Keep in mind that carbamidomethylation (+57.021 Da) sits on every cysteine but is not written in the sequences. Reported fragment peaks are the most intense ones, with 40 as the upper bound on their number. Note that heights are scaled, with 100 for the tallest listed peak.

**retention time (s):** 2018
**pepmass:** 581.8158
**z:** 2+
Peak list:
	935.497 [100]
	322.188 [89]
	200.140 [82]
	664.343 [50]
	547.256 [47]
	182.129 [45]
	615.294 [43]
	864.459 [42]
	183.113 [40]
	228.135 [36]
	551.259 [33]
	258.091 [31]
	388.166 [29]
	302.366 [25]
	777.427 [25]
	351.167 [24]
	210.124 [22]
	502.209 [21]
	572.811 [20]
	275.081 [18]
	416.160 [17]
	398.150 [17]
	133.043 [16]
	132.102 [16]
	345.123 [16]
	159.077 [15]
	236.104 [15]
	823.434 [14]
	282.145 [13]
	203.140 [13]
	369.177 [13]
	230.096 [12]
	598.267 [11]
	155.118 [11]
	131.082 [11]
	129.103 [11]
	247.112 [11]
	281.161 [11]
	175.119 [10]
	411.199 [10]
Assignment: QVASLINDFR
Confidence in the match: 0.99
Modified residues: none | Formula: C51H83N15O16 | Mass error: +2.4 ppm | Cleavages seen: 7 of 9 | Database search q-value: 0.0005 | Cleavage: one end was not made by the enzyme | Order not fixed by the main ion series: Q1-V2, N7-D8
Ion assignments: 131.082: int(AS-CO), 159.077: int(AS), 175.119: y1, 200.140: a2, 210.124: b2-H2O, 228.135: b2, 281.161: b3-H2O, 282.145: b3-NH3, 322.188: y2, 369.177: b4-NH3, 551.259: y4, 572.811: prec-H2O++, 664.343: y5, 777.427: y6, 823.434: b8-H2O, 864.459: y7, 935.497: y8

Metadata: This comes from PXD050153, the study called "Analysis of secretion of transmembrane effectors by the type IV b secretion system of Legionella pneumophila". Derived from Legionella pneumophila. Enzyme: trypsin. These are HCD spectra acquired on Q Exactive.